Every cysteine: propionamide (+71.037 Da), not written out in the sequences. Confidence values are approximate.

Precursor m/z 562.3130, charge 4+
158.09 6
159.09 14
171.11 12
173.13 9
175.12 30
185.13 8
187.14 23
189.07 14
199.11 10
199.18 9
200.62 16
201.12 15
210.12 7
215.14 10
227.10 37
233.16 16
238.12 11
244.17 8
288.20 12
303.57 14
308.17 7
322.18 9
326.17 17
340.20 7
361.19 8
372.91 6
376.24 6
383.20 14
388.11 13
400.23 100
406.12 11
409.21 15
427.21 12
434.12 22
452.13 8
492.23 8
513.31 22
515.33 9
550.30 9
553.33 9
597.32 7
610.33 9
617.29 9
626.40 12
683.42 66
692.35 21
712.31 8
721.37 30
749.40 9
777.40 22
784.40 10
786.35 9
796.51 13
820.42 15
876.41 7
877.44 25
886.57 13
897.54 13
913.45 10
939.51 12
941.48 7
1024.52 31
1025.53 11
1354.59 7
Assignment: IAHAEAQVGFPEVTLGILPGAR
Confidence: firm
Modifications: none
Calculated monoisotopic mass: 2245.2219 Da
Precursor mass error: +0.4 ppm
Explained intensity: 58%
Cleavages seen: 13 of 21
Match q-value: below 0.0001
Order not shown by the fragments: I1-A2, A4-Q7, P11-V13, P19-A21
Assignments:
158.09 6 y1-NH3
159.09 14 unassigned
171.11 12 LG internal
173.13 9 VT-CO internal
175.12 30 y1
185.13 8 b2
187.14 23 TL-CO internal
189.07 14 unassigned
199.11 10 PE-CO internal
199.18 9 unassigned
200.62 16 y4^2+
201.12 15 VT internal
210.12 7 unassigned
215.14 10 TL internal
227.10 37 PE internal
233.16 16 unassigned
238.12 11 unassigned
244.17 8 unassigned
288.20 12 unassigned
303.57 14 unassigned
308.17 7 unassigned
322.18 9 b3
326.17 17 PEV internal
340.20 7 unassigned
361.19 8 b7^2+
372.91 6 unassigned
376.24 6 unassigned
383.20 14 y4-NH3
388.11 13 unassigned
400.23 100 y4
406.12 11 unassigned
409.21 15 unassigned
427.21 12 unassigned
434.12 22 unassigned
452.13 8 unassigned
492.23 8 unassigned
513.31 22 y5
515.33 9 unassigned
550.30 9 unassigned
553.33 9 unassigned
597.32 7 unassigned
610.33 9 unassigned
617.29 9 b12-NH3^2+
626.40 12 y6
683.42 66 y7
692.35 21 unassigned
712.31 8 unassigned
721.37 30 b7
749.40 9 unassigned
777.40 22 unassigned
784.40 10 unassigned
786.35 9 unassigned
796.51 13 y8
820.42 15 b8
876.41 7 unassigned
877.44 25 b9
886.57 13 unassigned
897.54 13 y9
913.45 10 unassigned
939.51 12 unassigned
941.48 7 unassigned
1024.52 31 b10
1025.53 11 unassigned
1354.59 7 unassigned

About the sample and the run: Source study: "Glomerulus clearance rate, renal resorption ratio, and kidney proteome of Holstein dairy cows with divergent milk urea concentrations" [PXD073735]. Sample origin: Bos taurus. Experimental condition: strain: German Holstein; material: kidney cortex and medulla; medium: total mixed ration, 15% crude protein. Enzyme used for proteolysis: trypsin. The mass spectrometer used for acquisition was Q Exactive HF.